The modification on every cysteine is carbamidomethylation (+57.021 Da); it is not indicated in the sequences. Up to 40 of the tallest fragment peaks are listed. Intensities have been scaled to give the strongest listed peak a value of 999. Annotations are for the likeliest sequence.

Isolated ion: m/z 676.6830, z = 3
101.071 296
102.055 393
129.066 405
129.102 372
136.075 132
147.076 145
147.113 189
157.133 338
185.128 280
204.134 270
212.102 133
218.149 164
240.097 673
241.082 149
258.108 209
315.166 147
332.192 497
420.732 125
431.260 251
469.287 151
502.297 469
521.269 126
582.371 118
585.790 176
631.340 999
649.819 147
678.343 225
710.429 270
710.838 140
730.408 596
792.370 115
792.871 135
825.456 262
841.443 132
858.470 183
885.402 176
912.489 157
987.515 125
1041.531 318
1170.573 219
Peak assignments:
| m/z | ion |
|---|---|
| 101.071 | imm(Q) |
| 102.055 | imm(E) |
| 129.102 | y1-H2O |
| 147.113 | y1 |
| 157.133 | a2 |
| 185.128 | b2 |
| 218.149 | y2 |
| 240.097 | EQ-H2O internal |
| 258.108 | EQ internal |
| 315.166 | y3-NH3 |
| 332.192 | y3 |
| 420.732 | y8-H2O 2+ |
| 431.260 | y4 |
| 469.287 | b4 |
| 502.297 | y5 |
| 521.269 | b9 2+ |
| 582.371 | b5 |
| 585.790 | b10 2+ |
| 631.340 | y6 |
| 649.819 | b11 2+ |
| 710.429 | b6 |
| 730.408 | y7 |
| 825.456 | b7 |
| 841.443 | y8-NH3 |
| 858.470 | y8 |
| 912.489 | b8 |
| 987.515 | y9 |
| 1041.531 | b9 |
| 1170.573 | b10 |
Assignment: LAQRLQDSEEQVEAVNAK
Estimated confidence: very high, 99%
Monoisotopic mass: 2027.0283 Da
Mass error: -0.6 ppm
Share of listed intensity explained: 81%

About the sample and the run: organism=Homo sapiens. Protease for the digest: trypsin. These are HCD spectra.